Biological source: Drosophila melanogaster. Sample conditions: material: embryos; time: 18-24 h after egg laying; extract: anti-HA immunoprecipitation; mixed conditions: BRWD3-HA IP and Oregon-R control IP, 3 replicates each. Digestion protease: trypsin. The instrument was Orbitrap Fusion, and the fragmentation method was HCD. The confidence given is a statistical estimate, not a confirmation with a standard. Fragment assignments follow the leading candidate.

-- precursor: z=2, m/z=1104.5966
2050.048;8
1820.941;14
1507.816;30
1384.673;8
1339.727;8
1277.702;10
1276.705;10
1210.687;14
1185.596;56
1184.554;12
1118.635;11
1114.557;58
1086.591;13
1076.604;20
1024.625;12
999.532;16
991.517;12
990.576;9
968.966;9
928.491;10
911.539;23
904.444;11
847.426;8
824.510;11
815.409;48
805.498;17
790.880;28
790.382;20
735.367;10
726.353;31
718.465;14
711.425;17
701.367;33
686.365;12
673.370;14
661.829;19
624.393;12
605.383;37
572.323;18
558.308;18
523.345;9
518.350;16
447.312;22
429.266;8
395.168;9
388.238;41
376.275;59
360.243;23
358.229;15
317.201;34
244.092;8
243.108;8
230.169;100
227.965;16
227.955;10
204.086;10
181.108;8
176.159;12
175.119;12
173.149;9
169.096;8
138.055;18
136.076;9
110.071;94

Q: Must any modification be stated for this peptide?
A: Yes, the peptide is modified: a TMT 6/10/11-plex tag on the N-terminus and a TMT 6/10/11-plex tag on K17.

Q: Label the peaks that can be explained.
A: 376.275 [y1]; 523.345 [y2]; 624.393 [y3]; 711.425 [y4]; 824.510 [y5]; 911.539 [y6]; 1024.625 [y7]; 1210.687 [y9]; 1339.727 [y10]; 1507.816 [y12]; 1820.941 [y15]; 317.201 [b1]; 388.238 [b2]; 572.323 [b4]; 701.367 [b5]; 1184.554 [b10]; 1384.673 [b12]; 360.243 [a2]; 673.370 [a5]; 230.169 [tag ion]

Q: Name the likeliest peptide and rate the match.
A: [TMT6plex]-SAPSEPAEGEISLSTFK[TMT6plex]
ID confidence: 99%

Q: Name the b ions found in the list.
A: b1, b2, b4, b5, b10 and b12.